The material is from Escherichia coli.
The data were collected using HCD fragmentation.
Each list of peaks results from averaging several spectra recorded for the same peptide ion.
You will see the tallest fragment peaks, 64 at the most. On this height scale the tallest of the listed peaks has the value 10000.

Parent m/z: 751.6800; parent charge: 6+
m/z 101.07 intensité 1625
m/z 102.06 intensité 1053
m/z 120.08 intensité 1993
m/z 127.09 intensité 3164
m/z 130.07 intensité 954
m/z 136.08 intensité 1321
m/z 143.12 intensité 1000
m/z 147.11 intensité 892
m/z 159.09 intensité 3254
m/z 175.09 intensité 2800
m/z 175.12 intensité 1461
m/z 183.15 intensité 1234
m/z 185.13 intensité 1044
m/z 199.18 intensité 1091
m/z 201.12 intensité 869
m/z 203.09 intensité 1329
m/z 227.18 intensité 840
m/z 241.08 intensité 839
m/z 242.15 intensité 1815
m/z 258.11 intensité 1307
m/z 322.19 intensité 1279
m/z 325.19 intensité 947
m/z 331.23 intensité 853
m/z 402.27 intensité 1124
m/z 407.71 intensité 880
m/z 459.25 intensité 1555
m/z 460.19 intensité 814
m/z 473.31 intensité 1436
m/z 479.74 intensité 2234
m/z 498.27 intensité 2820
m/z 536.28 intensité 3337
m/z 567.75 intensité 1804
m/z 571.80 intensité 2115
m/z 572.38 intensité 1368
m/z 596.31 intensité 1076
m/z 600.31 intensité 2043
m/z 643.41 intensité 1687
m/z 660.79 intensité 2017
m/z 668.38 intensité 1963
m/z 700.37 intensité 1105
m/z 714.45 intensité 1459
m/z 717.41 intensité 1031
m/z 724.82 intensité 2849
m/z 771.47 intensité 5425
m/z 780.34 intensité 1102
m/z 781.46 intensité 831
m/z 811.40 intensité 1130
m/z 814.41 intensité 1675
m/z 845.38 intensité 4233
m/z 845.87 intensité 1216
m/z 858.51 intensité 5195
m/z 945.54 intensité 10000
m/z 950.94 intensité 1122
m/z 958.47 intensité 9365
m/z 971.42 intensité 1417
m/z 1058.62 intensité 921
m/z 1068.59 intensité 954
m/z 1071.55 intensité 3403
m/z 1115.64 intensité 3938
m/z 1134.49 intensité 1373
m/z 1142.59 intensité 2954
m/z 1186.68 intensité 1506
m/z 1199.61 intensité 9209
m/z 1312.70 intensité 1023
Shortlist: {"AMQEVLQQFAHVKDFVWC[Carbamidomethyl]QEEPLN[Deamidated]QGAWYC[Carbamidomethyl]SQHHFR": 0.50, "AMQEVLQ[Deamidated]QFAHVKDFVWC[Carbamidomethyl]QEEPLNQGAWYC[Carbamidomethyl]SQHHFR": 0.15, "AMQEVLQQ[Deamidated]FAHVKDFVWC[Carbamidomethyl]QEEPLNQGAWYC[Carbamidomethyl]SQHHFR": 0.10, "AMQEVLQQFAHVKDFVWC[Carbamidomethyl]Q[Deamidated]EEPLNQGAWYC[Carbamidomethyl]SQHHFR": 0.10}
Same sequence; the site is what is uncertain.
Protein match: 2-oxoglutarate dehydrogenase E1 component (sucA, P0AFG3) | Protein's organism: Escherichia coli
Ions assigned (top candidate):
immonium W 159.09
y11(2+) 724.82
a2 175.09
y9(2+) 660.79
immonium F 120.08
y8(2+) 567.75
immonium Q 101.07
y3 459.25
y1 175.12
y7 971.42
y8 1134.49
b2 203.09
immonium Y 136.08
y2 322.19
y6 811.40
y12-NH3(2+) 780.34
y4 596.31
immonium E 102.06
b4 460.19